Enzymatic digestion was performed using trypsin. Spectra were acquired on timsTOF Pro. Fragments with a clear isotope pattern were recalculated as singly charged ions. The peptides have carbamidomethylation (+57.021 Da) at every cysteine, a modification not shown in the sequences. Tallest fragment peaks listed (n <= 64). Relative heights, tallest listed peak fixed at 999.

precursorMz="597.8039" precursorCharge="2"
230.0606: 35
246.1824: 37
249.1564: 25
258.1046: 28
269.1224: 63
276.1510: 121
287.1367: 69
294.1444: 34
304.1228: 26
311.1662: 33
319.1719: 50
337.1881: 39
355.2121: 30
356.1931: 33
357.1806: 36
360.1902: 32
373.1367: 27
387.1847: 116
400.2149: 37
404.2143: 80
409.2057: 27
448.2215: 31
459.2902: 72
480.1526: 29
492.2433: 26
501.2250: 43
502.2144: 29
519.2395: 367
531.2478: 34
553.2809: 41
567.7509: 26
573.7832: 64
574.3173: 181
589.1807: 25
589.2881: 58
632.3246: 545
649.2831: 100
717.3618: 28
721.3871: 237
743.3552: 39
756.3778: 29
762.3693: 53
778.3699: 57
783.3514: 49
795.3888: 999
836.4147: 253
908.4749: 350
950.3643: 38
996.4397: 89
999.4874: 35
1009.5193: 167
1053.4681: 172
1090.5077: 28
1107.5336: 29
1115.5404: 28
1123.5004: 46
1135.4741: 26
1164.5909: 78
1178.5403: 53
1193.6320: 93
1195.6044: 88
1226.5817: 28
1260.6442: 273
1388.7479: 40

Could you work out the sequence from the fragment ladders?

The precursor has m/z 597.8039 and charge 2+, which gives a neutral mass of 1193.593 Da.

Series: y; read from: C-terminus; start: water plus a proton (19.018):
y2 276.1510: +257.1332 = possibly A + W, or E + K, or R + T
y3 404.2143: +128.0633 = Q
y4 519.2395: +115.0252 = D
y5 632.3246: +113.0851 = L/I
y6 795.3888: +163.0642 = Y
y7 908.4749: +113.0861 = L/I
y8 1009.5193: +101.0444 = T
Subtracting the last y ion from MH+: 185.08 = possibly A + N, or G + Q

b series read N-terminus first; origin at a proton (1.007):
b? 287.1367: +286.1294 = unidentified residues
b? 400.2149: +113.0782 = L/I

Together the steps give [gap 185.08]TLYLDQ[gap 257.1332], with each open stretch written as its mass. L = Leu or Ile.

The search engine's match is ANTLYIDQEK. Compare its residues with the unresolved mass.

Gap 185.08 -> AN (185.080)
Gap 257.1332 -> EK (257.138)
The peptide's calculated mass is 1193.593 Da.

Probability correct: 0.99
Ion assignments: 276.1510 -> y2; 404.2143 -> y3; 519.2395 -> y4; 632.3246 -> y5; 795.3888 -> y6; 908.4749 -> y7; 1009.5193 -> y8; 287.1367 -> b3; 400.2149 -> b4; 387.1847 -> y3-NH3; 501.2250 -> y4-H2O; 502.2144 -> y4-NH3; 778.3699 -> y6-NH3; 553.2809 -> y9-H2O²⁺; 269.1224 -> b3-H2O; 589.2881 -> parent-NH3²⁺; 373.1367 -> int. DQE; 492.2433 -> int. NTLY